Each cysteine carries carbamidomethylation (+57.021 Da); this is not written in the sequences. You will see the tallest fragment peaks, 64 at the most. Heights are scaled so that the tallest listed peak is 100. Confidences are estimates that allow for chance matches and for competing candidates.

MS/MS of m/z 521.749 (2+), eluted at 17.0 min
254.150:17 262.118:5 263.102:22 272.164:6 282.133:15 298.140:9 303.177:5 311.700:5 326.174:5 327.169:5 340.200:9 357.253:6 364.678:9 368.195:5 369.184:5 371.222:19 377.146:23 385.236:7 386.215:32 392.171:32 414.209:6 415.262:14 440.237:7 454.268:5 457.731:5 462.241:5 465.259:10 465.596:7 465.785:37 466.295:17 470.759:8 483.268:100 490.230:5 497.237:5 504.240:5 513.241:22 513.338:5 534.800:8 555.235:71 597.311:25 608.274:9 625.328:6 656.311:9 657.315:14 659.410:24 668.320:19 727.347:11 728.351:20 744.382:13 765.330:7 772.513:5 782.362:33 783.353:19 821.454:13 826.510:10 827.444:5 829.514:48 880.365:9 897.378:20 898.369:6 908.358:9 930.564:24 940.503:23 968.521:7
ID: ESVASEHGAR (favoured)
Measured neutral mass: 1041.483 Da
Fragment ions: 513.241 [precursor-NH3 2+] | 727.347 [y7] | 298.140 [b3-H2O] | 656.311 [y6] | 440.237 [y4] | 303.177 [y3] | 369.184 [b4-H2O]

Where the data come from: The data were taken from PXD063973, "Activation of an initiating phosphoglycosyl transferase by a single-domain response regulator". The sample analysed here came from Myxococcus xanthus DK 1622. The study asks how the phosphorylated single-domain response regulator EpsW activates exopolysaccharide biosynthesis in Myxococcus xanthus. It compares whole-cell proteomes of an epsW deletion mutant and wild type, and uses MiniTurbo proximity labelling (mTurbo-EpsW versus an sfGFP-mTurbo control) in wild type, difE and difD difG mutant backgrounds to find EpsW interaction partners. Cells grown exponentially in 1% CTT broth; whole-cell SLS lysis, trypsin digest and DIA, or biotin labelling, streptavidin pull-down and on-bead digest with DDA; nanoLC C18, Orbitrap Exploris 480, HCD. Experimental condition: strain: DK1622 background; material: cells. The digestion used trypsin. Spectra from Orbitrap Exploris 480, fragmentation method HCD.